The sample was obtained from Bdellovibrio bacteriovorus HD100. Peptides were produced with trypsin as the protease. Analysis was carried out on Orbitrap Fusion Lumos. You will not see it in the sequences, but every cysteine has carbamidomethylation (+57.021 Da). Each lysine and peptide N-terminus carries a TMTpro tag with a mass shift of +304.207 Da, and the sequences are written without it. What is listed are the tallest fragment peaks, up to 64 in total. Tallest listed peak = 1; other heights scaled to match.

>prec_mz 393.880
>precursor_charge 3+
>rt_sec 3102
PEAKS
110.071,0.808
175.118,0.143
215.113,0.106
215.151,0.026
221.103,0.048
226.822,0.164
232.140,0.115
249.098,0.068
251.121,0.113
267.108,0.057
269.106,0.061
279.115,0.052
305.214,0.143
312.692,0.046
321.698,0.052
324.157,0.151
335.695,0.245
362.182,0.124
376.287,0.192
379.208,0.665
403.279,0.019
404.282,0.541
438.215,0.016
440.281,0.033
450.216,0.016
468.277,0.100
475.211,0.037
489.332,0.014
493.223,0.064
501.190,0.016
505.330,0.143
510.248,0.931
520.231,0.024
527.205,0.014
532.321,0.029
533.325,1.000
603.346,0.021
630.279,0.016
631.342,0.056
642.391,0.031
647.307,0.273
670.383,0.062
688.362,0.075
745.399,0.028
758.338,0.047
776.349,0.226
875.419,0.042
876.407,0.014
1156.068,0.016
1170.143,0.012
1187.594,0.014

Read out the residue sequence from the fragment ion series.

A precursor at m/z 393.880 with charge 3+ means a neutral mass of 1178.618 Da.

y ladder (C-terminus first), start = water + proton (19.018):
y1 175.118: +156.100 = R
y2 232.140: +57.022 = G
y3 379.208: +147.068 = F
y4 510.248: +131.040 = M
y5 647.307: +137.059 = H
y6 776.349: +129.042 = E
Between the last y ion and the whole peptide (MH+): 403.28 = V with the terminal +304.21

Here is the b series, read from the N-terminus and starting from a proton (1.007):
b1 404.282: +403.275 = V with the terminal +304.21
b2 533.325: +129.043 = E
b3 670.383: +137.058 = H

matched_peptide = VEHMFGR; calculated_mass = 1178.619 Da.

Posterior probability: 99%
Fragment ions: 110.071 = immonium H | 175.118 = y1 | 215.113 = y2-NH3 | 232.140 = y2 | 249.098 = EH-H2O internal | 251.121 = MF-CO internal | 267.108 = EH internal | 269.106 = HM internal | 279.115 = MF internal | 305.214 = cleaved tag | 324.157 = y5(2+) | 335.695 = b3(2+) | 362.182 = y3-NH3 | 376.287 = a1 | 379.208 = y3 | 404.282 = b1 | 493.223 = y4-NH3 | 505.330 = a2 | 510.248 = y4 | 533.325 = b2 | 630.279 = y5-NH3 | 642.391 = a3 | 647.307 = y5 | 670.383 = b3 | 758.338 = y6-H2O | 776.349 = y6